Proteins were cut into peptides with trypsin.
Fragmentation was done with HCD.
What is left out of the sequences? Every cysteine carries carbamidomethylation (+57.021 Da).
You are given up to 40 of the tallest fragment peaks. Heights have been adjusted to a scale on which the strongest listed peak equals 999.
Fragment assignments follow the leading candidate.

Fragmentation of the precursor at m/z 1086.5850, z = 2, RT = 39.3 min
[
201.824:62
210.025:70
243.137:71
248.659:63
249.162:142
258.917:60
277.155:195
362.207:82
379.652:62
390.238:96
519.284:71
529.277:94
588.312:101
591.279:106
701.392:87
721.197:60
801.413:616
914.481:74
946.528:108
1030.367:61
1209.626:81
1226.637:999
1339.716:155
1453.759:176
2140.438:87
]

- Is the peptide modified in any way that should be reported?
  No, none to report.

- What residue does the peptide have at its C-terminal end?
  Lysine, written K.

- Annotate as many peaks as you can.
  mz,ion
362.207,y3+
591.279,y5+
801.413,y7+
914.481,y8+
1226.637,y11+
1339.716,y12+
1453.759,y13+
277.155,b2+
390.238,b3+
519.284,b4+
946.528,b8+
1209.626,y11-NH3+
588.312,b5-H2O+
701.392,b6-H2O+
249.162,a2+

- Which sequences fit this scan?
  * YLIESINLPTNLPLNDSQK, 99%

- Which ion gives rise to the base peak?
  The identity of the m/z 1226.637 peak is y11+: the last 11 residues (PTNLPLNDSQK), charge 1+.